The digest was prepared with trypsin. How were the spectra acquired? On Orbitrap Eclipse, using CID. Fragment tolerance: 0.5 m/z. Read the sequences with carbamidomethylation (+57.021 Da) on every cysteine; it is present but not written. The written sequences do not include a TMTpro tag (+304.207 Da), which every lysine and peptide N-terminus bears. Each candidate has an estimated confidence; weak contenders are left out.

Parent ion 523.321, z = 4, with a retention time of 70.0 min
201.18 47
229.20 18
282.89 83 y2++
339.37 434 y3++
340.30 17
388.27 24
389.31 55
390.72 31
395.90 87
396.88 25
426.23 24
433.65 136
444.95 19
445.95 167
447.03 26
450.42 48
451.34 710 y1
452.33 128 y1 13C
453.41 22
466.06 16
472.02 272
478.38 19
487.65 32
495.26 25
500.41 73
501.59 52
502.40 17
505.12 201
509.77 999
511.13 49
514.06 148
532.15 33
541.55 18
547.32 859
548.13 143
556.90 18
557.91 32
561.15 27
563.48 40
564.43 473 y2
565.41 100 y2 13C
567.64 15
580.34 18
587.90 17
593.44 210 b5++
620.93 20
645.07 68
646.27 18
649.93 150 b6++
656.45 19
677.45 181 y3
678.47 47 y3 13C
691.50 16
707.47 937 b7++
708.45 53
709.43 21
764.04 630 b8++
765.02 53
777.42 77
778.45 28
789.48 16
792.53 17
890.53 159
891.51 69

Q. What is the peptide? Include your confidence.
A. {"DKDFAIDIIK": "85%", "MQGILDPRPTIIK": "10%"}

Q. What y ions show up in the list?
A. y1, y2 and y3.

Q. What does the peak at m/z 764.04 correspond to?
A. m/z 764.04 is identified as b8++, representing the first 8 residues (DKDFAIDI), charge 2+.